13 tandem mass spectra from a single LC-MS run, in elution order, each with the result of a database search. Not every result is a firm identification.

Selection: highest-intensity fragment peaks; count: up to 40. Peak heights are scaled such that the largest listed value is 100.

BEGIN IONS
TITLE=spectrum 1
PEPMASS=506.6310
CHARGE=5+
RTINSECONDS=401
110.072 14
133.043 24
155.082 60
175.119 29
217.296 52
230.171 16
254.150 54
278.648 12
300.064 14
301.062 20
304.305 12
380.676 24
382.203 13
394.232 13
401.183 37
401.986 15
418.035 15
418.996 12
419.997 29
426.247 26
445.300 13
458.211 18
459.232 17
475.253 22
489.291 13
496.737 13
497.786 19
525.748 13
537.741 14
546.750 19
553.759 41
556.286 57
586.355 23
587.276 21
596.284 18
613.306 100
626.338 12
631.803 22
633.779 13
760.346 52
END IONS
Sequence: [TMT6plex]-DSSTM[Oxidation]SHTVAC[Carbamidomethyl]GGGGDHSHQVR via the M+1 peak
Estimated confidence: favoured
Other candidates: none
Ion assignments: 110.072 (imm. H), 133.043 (imm. C(cam)), 175.119 (y1), 230.171 (whole tag), 382.203 (y6(2+)), 496.737 (y9(2+)), 537.741 (b8-H2O(2+)), 546.750 (b8(2+)), 553.759 (y11(2+)), 587.276 (b9-H2O(2+)), 596.284 (b9(2+)), 626.338 (y5), 631.803 (b10(2+)), 633.779 (y12(2+)), 760.346 (y15-H2O(2+))

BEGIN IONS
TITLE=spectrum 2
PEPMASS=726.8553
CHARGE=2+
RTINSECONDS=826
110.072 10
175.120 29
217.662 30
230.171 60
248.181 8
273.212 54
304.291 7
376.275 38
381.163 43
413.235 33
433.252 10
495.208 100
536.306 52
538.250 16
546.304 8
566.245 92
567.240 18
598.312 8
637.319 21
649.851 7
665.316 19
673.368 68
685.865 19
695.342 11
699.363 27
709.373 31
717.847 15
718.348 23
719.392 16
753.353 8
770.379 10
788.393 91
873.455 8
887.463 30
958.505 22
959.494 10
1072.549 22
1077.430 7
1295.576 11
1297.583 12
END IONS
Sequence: [TMT6plex]-C[Trioxidation]NAVDHC[Carbamidomethyl]K[TMT6plex]
Estimated confidence: probable
Other candidates: none
Ion assignments: 110.072 (imm. H), 230.171 (whole tag), 376.275 (y1), 381.163 (b1), 495.208 (b2), 536.306 (y2), 538.250 (a3), 566.245 (b3), 637.319 (a4), 665.316 (b4), 673.368 (y3), 717.847 (prec-H2O(2+)), 718.348 (prec-NH3(2+)), 770.379 (y4-H2O), 788.393 (y4), 887.463 (y5), 958.505 (y6), 1072.549 (y7), 1077.430 (b7)

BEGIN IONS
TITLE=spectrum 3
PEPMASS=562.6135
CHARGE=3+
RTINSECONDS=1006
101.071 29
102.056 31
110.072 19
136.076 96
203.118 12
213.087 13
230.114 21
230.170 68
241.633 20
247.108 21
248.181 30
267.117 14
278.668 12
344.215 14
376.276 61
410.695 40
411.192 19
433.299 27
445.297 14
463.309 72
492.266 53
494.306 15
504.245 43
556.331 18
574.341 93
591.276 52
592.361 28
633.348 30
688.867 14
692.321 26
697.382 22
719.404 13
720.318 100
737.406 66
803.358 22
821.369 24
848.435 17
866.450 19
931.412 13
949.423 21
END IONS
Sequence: not identified

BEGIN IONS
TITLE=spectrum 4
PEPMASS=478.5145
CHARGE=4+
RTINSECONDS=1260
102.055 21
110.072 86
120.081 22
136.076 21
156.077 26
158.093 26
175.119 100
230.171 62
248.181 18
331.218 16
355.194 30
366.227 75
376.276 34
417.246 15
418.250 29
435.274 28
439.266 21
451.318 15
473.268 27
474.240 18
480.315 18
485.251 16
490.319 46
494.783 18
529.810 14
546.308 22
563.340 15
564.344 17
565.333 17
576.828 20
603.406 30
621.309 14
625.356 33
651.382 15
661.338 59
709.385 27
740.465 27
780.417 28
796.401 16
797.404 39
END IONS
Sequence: [TMT6plex]-TSQDPFQHHINK[TMT6plex] via the M+1 peak
Estimated confidence: secure
Other candidates: none
Ion assignments: 110.072 (imm. H), 120.081 (imm. F), 230.171 (whole tag), 331.218 (b1), 376.276 (y1), 417.246 (y8(3+)), 418.250 (b2), 439.266 (y5(2+)), 474.240 (b10(3+)), 490.319 (y2), 494.783 (y6-NH3(2+)), 546.308 (b3), 576.828 (y7(2+)), 603.406 (y3), 625.356 (y8(2+)), 661.338 (b4), 740.465 (y4)

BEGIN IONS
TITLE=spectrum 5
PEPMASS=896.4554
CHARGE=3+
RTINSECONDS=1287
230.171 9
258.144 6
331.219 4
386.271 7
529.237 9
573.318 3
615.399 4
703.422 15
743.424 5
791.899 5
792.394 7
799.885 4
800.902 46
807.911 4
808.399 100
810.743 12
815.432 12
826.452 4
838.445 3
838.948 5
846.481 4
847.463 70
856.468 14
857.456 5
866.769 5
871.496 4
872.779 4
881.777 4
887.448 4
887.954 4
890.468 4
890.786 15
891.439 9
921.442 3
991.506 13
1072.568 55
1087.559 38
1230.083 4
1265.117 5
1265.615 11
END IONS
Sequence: [TMT6plex]-TNQGLQTDQREDPEC[Carbamidomethyl]AK[TMT6plex]PAA
Estimated confidence: probable
Other candidates: none
Ion assignments: 230.171 (whole tag), 258.144 (y3), 331.219 (b1), 529.237 (internal DQRE), 573.318 (b3), 615.399 (y4), 743.424 (b5), 791.899 (y12-H2O(2+)), 792.394 (y12-NH3(2+)), 799.885 (b12-NH3(2+)), 800.902 (y12(2+)), 808.399 (b12(2+)), 815.432 (internal PEC[Carbamidomethyl]AK[TMT6plex]), 846.481 (y6), 871.496 (b6), 890.468 (prec-H2O(3+)), 890.786 (prec-NH3(3+)), 921.442 (b14(2+)), 1072.568 (y8), 1087.559 (b8)

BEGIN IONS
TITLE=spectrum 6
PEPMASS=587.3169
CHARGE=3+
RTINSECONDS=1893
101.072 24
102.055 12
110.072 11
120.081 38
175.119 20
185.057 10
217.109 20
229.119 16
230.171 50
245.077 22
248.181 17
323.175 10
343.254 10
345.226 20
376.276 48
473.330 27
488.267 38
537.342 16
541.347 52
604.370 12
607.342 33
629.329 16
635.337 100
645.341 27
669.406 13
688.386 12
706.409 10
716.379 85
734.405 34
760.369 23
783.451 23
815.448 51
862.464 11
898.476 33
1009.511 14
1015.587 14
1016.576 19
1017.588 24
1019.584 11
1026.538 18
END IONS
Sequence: [TMT6plex]-GGGSFVQN[Deamidated]NQPVGLR
Estimated confidence: probable
Other candidates: [TMT6plex]-GGGSFVQNN[Deamidated]QPVGLR, outside chance
The site of the modification is ambiguous.
Ion assignments (top candidate): 101.072 (imm. Q), 120.081 (imm. F), 175.119 (y1), 230.171 (whole tag), 345.226 (y3), 488.267 (b4), 541.347 (y5), 607.342 (a5), 635.337 (b5), 669.406 (y6), 706.409 (a6), 734.405 (b6), 783.451 (y7), 862.464 (b7), 898.476 (y8), 1009.511 (y9-NH3), 1026.538 (y9)

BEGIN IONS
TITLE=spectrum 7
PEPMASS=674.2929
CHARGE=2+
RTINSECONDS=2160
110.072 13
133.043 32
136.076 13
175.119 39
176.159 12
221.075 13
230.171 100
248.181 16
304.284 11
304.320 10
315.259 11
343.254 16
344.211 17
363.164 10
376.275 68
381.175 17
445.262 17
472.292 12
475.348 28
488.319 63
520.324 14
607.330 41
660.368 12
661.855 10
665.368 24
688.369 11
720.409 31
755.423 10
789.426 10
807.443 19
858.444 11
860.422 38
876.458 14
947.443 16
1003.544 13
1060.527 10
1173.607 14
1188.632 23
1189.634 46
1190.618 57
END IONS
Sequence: [TMT6plex]-TFEISC[Carbamidomethyl]C[Carbamidomethyl]SD
Estimated confidence: favoured
Other candidates: none
Ion assignments: 133.043 (imm. C(cam)), 221.075 (y2), 230.171 (whole tag), 607.330 (b3), 720.409 (b4), 789.426 (b5-H2O), 807.443 (b5)

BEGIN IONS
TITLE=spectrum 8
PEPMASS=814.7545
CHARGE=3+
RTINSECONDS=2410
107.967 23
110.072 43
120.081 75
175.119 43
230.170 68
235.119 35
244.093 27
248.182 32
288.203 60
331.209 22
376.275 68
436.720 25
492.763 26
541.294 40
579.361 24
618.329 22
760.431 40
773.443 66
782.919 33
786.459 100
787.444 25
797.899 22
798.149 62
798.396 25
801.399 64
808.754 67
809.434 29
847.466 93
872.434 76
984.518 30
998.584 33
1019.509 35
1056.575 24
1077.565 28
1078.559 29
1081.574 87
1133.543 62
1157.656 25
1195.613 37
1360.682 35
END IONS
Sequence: [TMT6plex]-DGNIGDAFNINPHSGSIVTQR via the M+1 peak
Estimated confidence: secure
Other candidates: none
Ion assignments: 110.072 (imm. H), 120.081 (imm. F), 175.119 (y1), 230.170 (whole tag), 235.119 (internal PH), 244.093 (internal GDA), 492.763 (y9(2+)), 541.294 (y10(2+)), 760.431 (y7), 797.899 (b13(2+)), 798.396 (b13(2+) isotope), 801.399 (b6), 808.754 (prec-NH3(3+)), 847.466 (y8), 872.434 (b7), 984.518 (y9), 1019.509 (b8), 1081.574 (y10), 1133.543 (b9), 1195.613 (y11), 1360.682 (b11)

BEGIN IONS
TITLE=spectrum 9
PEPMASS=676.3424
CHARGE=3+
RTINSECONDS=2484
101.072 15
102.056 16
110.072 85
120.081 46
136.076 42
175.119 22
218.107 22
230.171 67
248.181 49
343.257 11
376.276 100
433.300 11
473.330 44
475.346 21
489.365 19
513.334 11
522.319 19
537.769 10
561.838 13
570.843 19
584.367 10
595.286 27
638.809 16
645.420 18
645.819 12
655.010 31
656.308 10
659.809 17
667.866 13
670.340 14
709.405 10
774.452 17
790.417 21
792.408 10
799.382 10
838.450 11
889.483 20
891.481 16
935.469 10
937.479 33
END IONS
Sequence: [TMT6plex]-LWC[Carbamidomethyl]TFHDQ[Deamidated]SM[Oxidation]VK[TMT6plex]
Estimated confidence: secure
Other candidates: none
Ion assignments: 110.072 (imm. H), 120.081 (imm. F), 230.171 (whole tag), 343.257 (b1), 376.276 (y1), 475.346 (y2), 537.769 (b6(2+)), 595.286 (b7(2+)), 655.010 (prec-CH4SO(3+)), 659.809 (b8(2+)), 670.340 (prec-H2O(3+)), 709.405 (y4), 774.452 (y5-CH4SO), 790.417 (b4), 838.450 (y5), 889.483 (y6-CH4SO), 935.469 (y6-H2O), 937.479 (b5)

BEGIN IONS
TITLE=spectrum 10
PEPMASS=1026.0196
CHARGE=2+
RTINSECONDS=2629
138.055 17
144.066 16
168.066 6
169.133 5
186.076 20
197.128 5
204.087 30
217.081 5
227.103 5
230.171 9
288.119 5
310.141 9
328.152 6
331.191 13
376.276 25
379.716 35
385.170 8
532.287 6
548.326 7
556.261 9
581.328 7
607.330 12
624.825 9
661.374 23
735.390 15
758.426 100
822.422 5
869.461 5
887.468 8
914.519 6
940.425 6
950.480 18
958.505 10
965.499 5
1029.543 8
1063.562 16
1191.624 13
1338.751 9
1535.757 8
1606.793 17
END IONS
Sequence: [TMT6plex]-DYVQSQLQGSEAAPETV
Estimated confidence: probable
Other candidates: none
Ion assignments: 230.171 (whole tag), 607.330 (b3), 735.390 (b4), 822.422 (b5), 950.480 (b6), 1063.562 (b7), 1191.624 (b8), 1535.757 (b12), 1606.793 (b13)

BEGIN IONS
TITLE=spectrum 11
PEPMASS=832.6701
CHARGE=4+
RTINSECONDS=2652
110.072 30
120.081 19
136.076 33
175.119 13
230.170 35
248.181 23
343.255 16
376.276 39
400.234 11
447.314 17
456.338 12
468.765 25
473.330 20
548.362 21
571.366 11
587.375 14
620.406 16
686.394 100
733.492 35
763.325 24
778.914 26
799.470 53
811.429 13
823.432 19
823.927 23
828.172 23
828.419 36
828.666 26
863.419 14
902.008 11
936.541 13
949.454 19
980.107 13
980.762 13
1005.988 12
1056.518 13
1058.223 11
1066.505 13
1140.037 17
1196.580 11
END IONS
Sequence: [TMT6plex]-IGEEQSAEDAEDGPPELLFIHGGHTAK[TMT6plex] and a sodium ion in place of a proton (+21.982 Da), position not fixed by the fragments
Estimated confidence: uncertain
Other candidates: none
Ion assignments: 110.072 (imm. H), 120.081 (imm. F), 230.170 (whole tag), 343.255 (b1), 376.276 (y1), 400.234 (y6(2+)), 447.314 (y2), 468.765 (y7(2+)), 548.362 (y3), 799.470 (y6), 828.172 (prec-H2O(4+)), 828.419 (prec-NH3(4+)), 828.666 (prec-NH3(4+) isotope), 902.008 (y15(2+))

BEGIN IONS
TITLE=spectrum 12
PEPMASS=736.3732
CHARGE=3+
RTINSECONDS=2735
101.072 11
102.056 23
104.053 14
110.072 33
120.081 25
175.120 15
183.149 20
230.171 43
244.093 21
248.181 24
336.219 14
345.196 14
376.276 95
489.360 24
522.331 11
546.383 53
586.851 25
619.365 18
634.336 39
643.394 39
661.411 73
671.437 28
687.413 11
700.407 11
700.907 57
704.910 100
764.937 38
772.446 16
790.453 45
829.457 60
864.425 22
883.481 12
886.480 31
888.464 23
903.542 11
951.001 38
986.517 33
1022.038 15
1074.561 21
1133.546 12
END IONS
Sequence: [TMT6plex]-ALSENSGMNPIQTMTEVR
Estimated confidence: uncertain
Other candidates: none
Ion assignments: 101.072 (imm. Q), 102.056 (imm. E), 104.053 (imm. M), 175.120 (y1), 230.171 (whole tag), 864.425 (y7), 888.464 (b7), 1074.561 (y9), 1133.546 (b9)

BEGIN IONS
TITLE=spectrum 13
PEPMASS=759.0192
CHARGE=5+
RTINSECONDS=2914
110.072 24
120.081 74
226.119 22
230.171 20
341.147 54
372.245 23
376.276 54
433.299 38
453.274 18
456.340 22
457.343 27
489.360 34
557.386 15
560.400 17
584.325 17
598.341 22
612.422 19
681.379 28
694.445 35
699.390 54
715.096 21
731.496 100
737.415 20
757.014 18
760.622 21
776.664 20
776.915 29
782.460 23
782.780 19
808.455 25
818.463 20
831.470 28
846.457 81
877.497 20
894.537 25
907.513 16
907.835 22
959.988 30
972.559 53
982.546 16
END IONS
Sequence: [TMT6plex]-AAPETFPQDIFSN[Deamidated]GLK[TMT6plex]PVGGPVHPDVLDGK[TMT6plex]
Estimated confidence: probable
Other candidates: none
Ion assignments: 110.072 (imm. H), 120.081 (imm. F), 226.119 (internal PQ), 230.171 (whole tag), 341.147 (internal PQD), 372.245 (b2), 376.276 (y1), 433.299 (y2), 598.341 (b4), 681.379 (b5-H2O), 699.390 (b5), 715.096 (y17(3+)), 808.455 (y14(2+)), 818.463 (a6), 831.470 (y20(3+)), 846.457 (b6), 907.513 (y22(3+)), 972.559 (y7), 982.546 (y24(3+))

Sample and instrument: The origin of the sample is Rattus norvegicus. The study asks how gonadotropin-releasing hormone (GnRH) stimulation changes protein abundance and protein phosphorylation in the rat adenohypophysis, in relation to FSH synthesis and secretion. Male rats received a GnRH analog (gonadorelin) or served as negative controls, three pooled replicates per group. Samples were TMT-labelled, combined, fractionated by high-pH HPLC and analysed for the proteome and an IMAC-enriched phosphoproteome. Sample details: material: adenohypophysis; multiplexed conditions: negative control and GnRH (gonadorelin) treated. Protease for the digest: trypsin. Instrument used: Q Exactive HF. Fragmentation used: HCD.